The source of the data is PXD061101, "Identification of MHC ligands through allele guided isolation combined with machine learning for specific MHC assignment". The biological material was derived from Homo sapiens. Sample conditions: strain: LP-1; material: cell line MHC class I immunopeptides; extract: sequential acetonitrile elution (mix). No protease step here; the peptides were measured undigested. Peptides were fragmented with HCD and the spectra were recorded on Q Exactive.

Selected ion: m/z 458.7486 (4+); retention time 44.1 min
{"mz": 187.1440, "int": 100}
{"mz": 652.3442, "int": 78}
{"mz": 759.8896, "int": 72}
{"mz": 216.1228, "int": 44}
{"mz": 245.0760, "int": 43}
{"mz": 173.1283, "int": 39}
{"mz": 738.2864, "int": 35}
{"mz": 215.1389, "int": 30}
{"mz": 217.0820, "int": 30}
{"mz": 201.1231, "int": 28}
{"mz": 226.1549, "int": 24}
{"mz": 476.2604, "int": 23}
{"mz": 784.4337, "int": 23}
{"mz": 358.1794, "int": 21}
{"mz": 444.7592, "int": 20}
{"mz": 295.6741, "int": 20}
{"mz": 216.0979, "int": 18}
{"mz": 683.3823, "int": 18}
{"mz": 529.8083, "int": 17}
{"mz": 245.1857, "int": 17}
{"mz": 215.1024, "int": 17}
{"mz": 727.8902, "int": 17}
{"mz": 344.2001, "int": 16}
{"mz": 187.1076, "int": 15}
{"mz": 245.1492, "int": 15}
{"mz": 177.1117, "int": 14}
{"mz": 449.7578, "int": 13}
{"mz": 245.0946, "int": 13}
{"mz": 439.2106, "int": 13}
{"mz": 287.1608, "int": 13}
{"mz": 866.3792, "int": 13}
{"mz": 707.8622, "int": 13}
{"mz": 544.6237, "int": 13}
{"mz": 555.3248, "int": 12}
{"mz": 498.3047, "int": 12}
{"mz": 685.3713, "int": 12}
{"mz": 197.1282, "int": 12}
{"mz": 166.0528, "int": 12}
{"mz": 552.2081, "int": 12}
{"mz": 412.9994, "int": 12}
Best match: VTLSQPKIVKWDRDM[Oxidation] - 99%
Mods: oxidation on M15; Monoisotopic mass: 1830.9662 Da; Precursor error: -0.5 ppm; Explained intensity: 37%; Protein match: Beta-2-microglobulin (B2M, P61769); Residues: 105-119; Order taken from the database: V1-T2, S4-Q5, P6-V9, D12-D14
Peaks accounted for:
y10^2 652.3442
y12^2 759.8896
a2 173.1283
y5 738.2864
y2-CH4SO 217.0820
b2 201.1231
y12-CH4SO^2 727.8902
y6 866.3792
y11-NH3^2 707.8622
y13^3 544.6237
y1 166.0528
y4 552.2081